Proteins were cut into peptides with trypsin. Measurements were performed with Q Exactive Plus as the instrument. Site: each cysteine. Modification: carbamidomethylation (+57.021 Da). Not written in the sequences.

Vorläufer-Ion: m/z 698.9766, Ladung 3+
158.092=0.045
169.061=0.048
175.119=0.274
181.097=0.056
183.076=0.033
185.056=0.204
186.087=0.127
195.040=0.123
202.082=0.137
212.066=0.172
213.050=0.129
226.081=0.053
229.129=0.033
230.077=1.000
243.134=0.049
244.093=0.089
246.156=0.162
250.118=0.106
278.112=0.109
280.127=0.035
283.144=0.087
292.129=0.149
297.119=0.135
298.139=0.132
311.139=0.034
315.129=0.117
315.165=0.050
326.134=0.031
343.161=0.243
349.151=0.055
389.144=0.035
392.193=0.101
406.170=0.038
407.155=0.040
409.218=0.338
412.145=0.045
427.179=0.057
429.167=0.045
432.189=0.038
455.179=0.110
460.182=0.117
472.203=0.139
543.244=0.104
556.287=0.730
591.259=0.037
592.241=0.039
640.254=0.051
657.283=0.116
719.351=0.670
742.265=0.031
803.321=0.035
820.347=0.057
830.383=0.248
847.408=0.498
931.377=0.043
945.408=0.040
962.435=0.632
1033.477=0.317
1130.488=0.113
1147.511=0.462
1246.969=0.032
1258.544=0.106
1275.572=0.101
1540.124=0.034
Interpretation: DNLEANYQNADQYFYAR, 99%
Theoretical neutral mass: 2093.9079 Da
Error: +0.0 ppm
Precursor neutral mass: 2093.908 Da
Order taken from the database: D1-N2
Peak annotations: 158.092 [y1-17], 175.119 [y1], 186.087 [internal AN], 202.082 [a2], 212.066 [b2-18], 213.050 [b2-17], 229.129 [y2-17], 230.077 [b2], 243.134 [internal LE], 244.093 [internal DQ], 246.156 [y2], 250.118 [internal NY-28], 278.112 [internal NY], 283.144 [internal YF-28], 292.129 [internal YQ], 297.119 [internal EAN-18], 311.139 [internal YF], 315.129 [internal EAN], 315.165 [a3], 326.134 [b3-17], 343.161 [b3], 349.151 [internal ANY], 392.193 [y3-17], 406.170 [internal NYQ], 407.155 [internal DQY], 409.218 [y3], 455.179 [b4-17], 472.203 [b4], 543.244 [b5], 556.287 [y4], 640.254 [b6-17], 657.283 [b6], 719.351 [y5], 803.321 [b7-17], 820.347 [b7], 830.383 [y6-17], 847.408 [y6], 931.377 [b8-17], 945.408 [y7-17], 962.435 [y7], 1033.477 [y8], 1130.488 [y9-17], 1147.511 [y9], 1258.544 [y10-17], 1275.572 [y10]